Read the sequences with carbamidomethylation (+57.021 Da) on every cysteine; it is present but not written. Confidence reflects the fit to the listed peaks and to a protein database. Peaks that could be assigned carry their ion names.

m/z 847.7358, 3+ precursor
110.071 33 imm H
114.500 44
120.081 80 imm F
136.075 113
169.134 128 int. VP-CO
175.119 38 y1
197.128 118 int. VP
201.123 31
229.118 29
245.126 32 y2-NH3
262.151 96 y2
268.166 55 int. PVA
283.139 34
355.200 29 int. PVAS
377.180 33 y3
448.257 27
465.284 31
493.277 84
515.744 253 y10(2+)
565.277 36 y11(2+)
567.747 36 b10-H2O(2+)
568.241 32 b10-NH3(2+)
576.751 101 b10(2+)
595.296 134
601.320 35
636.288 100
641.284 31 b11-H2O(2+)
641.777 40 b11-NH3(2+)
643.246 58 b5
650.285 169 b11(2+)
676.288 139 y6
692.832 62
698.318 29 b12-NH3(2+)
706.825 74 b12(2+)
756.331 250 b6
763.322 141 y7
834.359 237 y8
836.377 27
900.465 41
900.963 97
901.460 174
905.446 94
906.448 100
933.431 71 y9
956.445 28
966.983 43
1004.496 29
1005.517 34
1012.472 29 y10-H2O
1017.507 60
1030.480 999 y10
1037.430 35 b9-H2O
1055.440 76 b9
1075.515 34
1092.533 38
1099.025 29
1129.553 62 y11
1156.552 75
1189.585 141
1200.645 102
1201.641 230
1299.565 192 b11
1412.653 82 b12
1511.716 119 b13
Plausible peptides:
#1 FNDEHIPDSPFIVPVASPSDDSR | 0.99
Modifications: none | Elemental formula: C112H165N29O39 | Calculated mass: 2540.1819 Da | Precursor mass error: +1.4 ppm | Explained intensity: 65% | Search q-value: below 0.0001 | Measured neutral mass: 2540.186 Da | Stretches of unproven order: F1-H5, P7-S9, P18-D20

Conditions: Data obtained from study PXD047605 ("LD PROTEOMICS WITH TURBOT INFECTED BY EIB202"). Species sampled: Scophthalmus maximus. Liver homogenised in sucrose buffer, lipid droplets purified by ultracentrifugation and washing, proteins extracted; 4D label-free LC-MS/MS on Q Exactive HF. The sample: material: liver lipid droplets; time: 48 hours post-injection; treatment: PBS injection (control). Digestion protease: trypsin. Spectra were acquired by HCD fragmentation; the instrument was Q Exactive HF.